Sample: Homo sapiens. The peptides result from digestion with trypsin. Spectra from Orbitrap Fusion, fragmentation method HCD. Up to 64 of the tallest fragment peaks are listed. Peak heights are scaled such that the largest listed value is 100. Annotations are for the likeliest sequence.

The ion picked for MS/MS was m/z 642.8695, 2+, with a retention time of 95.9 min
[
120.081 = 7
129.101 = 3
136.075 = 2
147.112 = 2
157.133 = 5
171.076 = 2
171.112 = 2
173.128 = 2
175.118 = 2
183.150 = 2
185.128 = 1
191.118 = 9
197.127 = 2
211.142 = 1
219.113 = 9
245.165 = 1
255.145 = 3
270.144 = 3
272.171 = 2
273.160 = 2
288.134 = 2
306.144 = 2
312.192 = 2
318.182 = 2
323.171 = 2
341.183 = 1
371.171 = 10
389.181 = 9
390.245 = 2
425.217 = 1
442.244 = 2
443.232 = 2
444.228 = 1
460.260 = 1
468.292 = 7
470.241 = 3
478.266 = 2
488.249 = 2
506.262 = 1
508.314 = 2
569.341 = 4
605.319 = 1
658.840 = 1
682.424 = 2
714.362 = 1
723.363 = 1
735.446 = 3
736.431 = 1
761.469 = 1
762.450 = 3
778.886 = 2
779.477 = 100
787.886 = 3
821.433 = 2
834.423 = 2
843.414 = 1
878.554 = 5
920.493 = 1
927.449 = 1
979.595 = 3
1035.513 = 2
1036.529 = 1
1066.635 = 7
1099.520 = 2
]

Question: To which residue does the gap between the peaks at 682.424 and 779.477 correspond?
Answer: The distance between the peaks is 97.053, which fits the residue mass of proline (P), 97.053.

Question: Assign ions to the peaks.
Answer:
y1 +R	175.118
y2 +P	272.171
y4 +PV	468.292
y5 +T	569.341
y6 +L	682.424
y7 +P	779.477
y7(2+)	390.245
y8 +V	878.554
y9 +T	979.595
y10 +S	1066.635
b2 +AF	219.113
b3 +S	306.144
b5 +TV	506.262
y2-NH3	255.145
y7-H2O	761.469
y7-NH3	762.450
b3-H2O	288.134
b4-H2O	389.181
b5-H2O	488.249
a2	191.118
a5	478.266
internal-VP	197.127
internal-PLT	312.192
internal-PLTPV	508.314
F immonium	120.081

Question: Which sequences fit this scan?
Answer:
  AFSTVPLTPVPR, probability 99%

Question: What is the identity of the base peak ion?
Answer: That's y7 at m/z 779.477, in other words the last 7 residues (PLTPVPR), charge 1+.

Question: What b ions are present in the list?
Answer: b2, b3 and b5.

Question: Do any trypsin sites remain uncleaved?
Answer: It has none.